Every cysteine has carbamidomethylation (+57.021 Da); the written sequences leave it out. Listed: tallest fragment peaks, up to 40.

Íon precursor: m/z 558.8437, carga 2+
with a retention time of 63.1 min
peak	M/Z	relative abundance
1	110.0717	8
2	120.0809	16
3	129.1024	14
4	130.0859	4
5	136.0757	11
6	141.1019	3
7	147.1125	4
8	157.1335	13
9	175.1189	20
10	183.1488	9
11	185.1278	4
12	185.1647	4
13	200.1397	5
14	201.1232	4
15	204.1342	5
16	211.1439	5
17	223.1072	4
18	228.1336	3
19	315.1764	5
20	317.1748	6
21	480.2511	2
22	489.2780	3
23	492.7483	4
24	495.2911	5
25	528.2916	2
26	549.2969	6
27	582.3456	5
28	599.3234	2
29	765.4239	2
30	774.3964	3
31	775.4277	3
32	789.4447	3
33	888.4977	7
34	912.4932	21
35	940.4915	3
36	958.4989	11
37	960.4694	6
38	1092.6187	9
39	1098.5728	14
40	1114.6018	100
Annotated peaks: {"147.1125": "y(1) +K", "204.1342": "y(2) +G", "185.1278": "b(2) +AI", "129.1024": "y(1)-18", "130.0859": "y(1)-17", "157.1335": "a(2)", "120.0809": "immonium F"}
Proposed peptide: AINAGLLFIGK
Confidence: probable
Modifications: none; Monoisotopic mass: 1115.6703 Da; Backbone bonds with an ion: 3 of 10; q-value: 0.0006; Source protein: Phosphotransferase (LOC551005, A0A7M7LLV0); Position in protein: 335-345; Stretches of unproven order: A1-I2, N3-I9

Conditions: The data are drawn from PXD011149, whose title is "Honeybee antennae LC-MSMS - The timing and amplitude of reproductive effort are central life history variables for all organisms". The biological source of the sample is Apis mellifera. The digesting enzyme was trypsin. Instrument used: Q Exactive.